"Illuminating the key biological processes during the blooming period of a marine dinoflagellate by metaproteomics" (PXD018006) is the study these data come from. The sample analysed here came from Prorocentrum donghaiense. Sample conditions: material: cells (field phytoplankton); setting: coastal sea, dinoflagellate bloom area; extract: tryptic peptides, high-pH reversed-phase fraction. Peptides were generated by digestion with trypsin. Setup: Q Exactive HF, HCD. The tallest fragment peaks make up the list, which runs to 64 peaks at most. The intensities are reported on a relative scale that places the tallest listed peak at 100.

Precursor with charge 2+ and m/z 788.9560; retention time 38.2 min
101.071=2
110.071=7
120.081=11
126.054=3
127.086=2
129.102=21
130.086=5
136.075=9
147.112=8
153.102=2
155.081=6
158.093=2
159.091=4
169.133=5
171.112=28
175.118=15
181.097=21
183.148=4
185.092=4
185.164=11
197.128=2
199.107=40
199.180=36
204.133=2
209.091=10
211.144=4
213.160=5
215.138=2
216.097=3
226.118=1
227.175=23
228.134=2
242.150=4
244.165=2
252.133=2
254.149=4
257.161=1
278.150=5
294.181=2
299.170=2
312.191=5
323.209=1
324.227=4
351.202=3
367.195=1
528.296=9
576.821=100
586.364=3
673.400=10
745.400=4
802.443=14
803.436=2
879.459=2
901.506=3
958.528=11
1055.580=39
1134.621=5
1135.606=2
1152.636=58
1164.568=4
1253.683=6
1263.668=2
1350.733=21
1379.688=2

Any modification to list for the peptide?
No, none to report.

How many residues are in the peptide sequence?
Length: 16 residues.

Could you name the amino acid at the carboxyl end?
Arginine [R].

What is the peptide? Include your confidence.
ILPTPPGVESGAALVR
Conf.: 99%

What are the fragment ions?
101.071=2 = unassigned
110.071=7 = unassigned
120.081=11 = unassigned
126.054=3 = unassigned
127.086=2 = int. PG-CO
129.102=21 = unassigned
130.086=5 = unassigned
136.075=9 = unassigned
147.112=8 = unassigned
153.102=2 = unassigned
155.081=6 = int. PG
158.093=2 = y1-NH3
159.091=4 = unassigned
169.133=5 = unassigned
171.112=28 = int. PT-CO
175.118=15 = y1
181.097=21 = int. PT-H2O
183.148=4 = int. LP-CO
185.092=4 = unassigned
185.164=11 = int. LV-CO
197.128=2 = unassigned
199.107=40 = int. PT
199.180=36 = a2
204.133=2 = unassigned
209.091=10 = unassigned
211.144=4 = int. LP
213.160=5 = int. LV
215.138=2 = unassigned
216.097=3 = int. SGA
226.118=1 = unassigned
227.175=23 = b2
228.134=2 = unassigned
242.150=4 = unassigned
244.165=2 = unassigned
252.133=2 = int. PPG
254.149=4 = int. PGV
257.161=1 = y2-NH3
278.150=5 = unassigned
294.181=2 = int. LPT-H2O
299.170=2 = unassigned
312.191=5 = int. LPT
323.209=1 = unassigned
324.227=4 = b3
351.202=3 = int. PPGV
367.195=1 = unassigned
528.296=9 = y11++
576.821=100 = y12++
586.364=3 = y6
673.400=10 = y7
745.400=4 = unassigned
802.443=14 = y8
803.436=2 = unassigned
879.459=2 = unassigned
901.506=3 = y9
958.528=11 = y10
1055.580=39 = y11
1134.621=5 = y12-H2O
1135.606=2 = y12-NH3
1152.636=58 = y12
1164.568=4 = unassigned
1253.683=6 = y13
1263.668=2 = unassigned
1350.733=21 = y14
1379.688=2 = unassigned

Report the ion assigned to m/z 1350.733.
What appears at m/z 1350.733 is y14, namely the last 14 residues (PTPPGVESGAALVR), charge 1+.

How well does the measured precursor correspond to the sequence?
The calculated m/z equals 788.9565; accordingly, the error equals -0.6 ppm.

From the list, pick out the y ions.
y1, y6, y7, y8, y9, y10, y11, y12, y13 and y14.